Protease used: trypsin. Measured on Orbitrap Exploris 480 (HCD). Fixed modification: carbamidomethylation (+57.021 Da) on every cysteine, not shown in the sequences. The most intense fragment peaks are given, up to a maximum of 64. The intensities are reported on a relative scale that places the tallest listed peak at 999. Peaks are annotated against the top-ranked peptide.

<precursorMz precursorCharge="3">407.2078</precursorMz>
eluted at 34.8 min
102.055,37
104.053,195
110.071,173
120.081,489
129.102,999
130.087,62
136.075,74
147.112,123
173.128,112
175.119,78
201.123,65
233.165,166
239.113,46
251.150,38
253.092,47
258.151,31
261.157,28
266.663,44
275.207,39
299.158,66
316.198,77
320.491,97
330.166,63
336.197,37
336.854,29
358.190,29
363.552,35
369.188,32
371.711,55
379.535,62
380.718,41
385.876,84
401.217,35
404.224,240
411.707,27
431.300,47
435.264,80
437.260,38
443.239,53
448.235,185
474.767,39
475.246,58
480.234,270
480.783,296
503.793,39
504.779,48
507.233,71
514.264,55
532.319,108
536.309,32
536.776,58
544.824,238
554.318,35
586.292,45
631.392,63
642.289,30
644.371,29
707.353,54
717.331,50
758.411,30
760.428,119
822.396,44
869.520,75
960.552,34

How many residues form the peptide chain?
It contains 10 residues.

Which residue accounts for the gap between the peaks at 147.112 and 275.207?
A gap of 128.095 fits lysine (K), residue mass 128.095.

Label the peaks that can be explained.
y1 at 147.112, y2 at 275.207, y4 at 431.300, y7 at 822.396, y7²⁺ at 411.707, y8²⁺ at 480.234, y8³⁺ at 320.491, y9²⁺ at 536.776, b2 at 261.157, b5 at 642.289, y1-H2O at 129.102, y1-NH3 at 130.087, y8-CH4SO²⁺ at 448.235, y9-CH4SO²⁺ at 504.779, a2 at 233.165, precursor-CH4SO³⁺ at 385.876, E immonium at 102.055, M immonium at 104.053, H immonium at 110.071, F immonium at 120.081

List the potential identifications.
- FLHDEM[Oxidation]GVKK (99%)
Apparently also in the isolation window: MKSIEVKGTAR, 3+, precursor 407.23. Ions: y1 at 175.119, y4 at 404.224, y5 at 532.319, y6 at 631.392, y7 at 760.428, y9 at 960.552